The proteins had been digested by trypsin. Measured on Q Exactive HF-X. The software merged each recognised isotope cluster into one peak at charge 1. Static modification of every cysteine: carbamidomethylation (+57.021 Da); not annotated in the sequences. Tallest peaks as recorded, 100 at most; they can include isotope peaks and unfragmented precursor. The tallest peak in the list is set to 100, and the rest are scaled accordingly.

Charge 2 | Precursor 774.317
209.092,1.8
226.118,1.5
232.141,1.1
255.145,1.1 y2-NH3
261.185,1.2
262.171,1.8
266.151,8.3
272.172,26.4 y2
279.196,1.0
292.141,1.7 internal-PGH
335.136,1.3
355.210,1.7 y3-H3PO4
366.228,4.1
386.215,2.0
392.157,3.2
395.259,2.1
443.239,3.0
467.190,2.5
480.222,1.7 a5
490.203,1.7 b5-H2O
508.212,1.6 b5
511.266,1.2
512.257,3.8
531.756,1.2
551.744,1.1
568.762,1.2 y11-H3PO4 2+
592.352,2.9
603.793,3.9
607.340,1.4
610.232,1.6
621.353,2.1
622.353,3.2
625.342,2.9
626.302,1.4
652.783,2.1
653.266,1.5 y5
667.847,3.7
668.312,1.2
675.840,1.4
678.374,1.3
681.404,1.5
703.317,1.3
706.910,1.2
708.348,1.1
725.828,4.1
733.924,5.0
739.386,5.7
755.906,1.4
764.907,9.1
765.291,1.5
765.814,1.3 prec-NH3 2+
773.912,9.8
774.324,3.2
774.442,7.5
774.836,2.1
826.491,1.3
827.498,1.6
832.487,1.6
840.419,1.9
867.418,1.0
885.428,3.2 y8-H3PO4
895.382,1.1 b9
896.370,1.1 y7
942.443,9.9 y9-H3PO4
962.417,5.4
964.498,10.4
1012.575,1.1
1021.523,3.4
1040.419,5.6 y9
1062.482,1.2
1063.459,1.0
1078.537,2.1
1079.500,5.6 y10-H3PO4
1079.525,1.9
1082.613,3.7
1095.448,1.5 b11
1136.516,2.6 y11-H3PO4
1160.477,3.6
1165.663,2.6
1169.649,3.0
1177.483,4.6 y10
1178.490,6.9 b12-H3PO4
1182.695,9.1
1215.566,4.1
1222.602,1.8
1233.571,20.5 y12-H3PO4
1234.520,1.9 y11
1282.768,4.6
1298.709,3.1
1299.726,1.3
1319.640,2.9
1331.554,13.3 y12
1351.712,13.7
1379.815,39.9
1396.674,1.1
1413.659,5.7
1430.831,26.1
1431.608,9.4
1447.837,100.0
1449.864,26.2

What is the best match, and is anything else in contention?
1) DTPGHGSGWAET[Phospho]PR 99%

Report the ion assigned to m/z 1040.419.
The peak at m/z 1040.419 is y9: the last 9 residues (GSGWAETPR), charge 1+.

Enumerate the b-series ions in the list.
b5, b9 and b11.

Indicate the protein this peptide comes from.
Splicing factor 3B subunit 1 (SF3B1, O75533), residues 302 to 315.

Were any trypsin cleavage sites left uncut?
Missed cleavages: none.